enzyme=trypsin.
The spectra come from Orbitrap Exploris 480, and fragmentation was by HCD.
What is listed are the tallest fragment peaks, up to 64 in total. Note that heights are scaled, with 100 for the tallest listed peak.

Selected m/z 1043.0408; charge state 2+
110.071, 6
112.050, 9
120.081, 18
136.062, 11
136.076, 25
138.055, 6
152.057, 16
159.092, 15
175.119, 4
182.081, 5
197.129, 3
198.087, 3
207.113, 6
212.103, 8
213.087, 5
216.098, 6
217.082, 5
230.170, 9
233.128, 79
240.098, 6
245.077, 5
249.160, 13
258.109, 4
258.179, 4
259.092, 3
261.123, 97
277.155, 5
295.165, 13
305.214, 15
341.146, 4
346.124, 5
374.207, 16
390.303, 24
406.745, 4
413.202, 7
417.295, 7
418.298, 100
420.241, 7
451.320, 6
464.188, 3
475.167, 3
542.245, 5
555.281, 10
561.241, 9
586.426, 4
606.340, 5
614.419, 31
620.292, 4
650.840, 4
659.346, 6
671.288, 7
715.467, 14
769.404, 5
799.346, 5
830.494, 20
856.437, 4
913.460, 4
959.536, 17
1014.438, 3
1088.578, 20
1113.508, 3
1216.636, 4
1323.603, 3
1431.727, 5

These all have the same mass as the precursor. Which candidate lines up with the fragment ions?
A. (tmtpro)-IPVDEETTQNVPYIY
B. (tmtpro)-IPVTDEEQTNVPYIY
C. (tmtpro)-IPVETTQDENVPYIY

Best fit: B
b and y ions matched: 7 for A, 11 for B and 6 for C.

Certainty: 99%
Explained peaks: 182.081 y1 | 295.165 y2 | 555.281 y4 | 418.298 b1 | 614.419 b3 | 715.467 b4 | 830.494 b5 | 959.536 b6 | 1088.578 b7 | 1216.636 b8 | 1431.727 b10 | 277.155 y2-H2O | 390.303 a1 | 586.426 a3 | 346.124 int(TDE) | 374.207 int(PYI) | 413.202 int(PVTD) | 475.167 int(TDEE) | 542.245 int(PVTDE) | 671.288 int(PVTDEE) | 136.076 immonium Y | 305.214 cleaved tag